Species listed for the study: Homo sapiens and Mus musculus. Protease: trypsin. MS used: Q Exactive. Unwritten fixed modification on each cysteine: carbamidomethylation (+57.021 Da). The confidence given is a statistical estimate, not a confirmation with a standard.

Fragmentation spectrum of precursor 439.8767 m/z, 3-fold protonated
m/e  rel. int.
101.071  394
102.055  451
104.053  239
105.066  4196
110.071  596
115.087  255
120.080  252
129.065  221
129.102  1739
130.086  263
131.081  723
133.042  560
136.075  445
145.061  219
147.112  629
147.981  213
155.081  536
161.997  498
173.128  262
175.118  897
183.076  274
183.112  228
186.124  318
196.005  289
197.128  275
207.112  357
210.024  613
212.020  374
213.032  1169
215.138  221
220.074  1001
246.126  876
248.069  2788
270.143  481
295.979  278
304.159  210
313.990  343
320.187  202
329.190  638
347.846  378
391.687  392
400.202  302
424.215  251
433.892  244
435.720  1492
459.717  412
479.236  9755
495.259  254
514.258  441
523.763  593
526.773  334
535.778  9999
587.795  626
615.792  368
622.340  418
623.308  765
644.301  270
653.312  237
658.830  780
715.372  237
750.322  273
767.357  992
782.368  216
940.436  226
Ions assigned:
imm. C(cam): 133.042
internal GP: 155.081
y1+: 175.118
a2+: 220.074
b2+: 248.069
y6++: 320.187
y3+: 329.190
y7-NH3++: 391.687
y7++: 400.202
y8++: 435.720
y9++: 479.236
y10-H2O++: 526.773
y10++: 535.778
y11++: 615.792
y6-NH3+: 622.340
y7-NH3+: 782.368
y9-NH3+: 940.436
Peptide candidates:
#1 SCISACGPRPGR (prob. 99%)
Modifications: only the fixed ones
Mass error: +0.4 ppm
Bonds covered: 8 of 11
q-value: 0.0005
Stretches of unproven order: G7-R9, P10-G11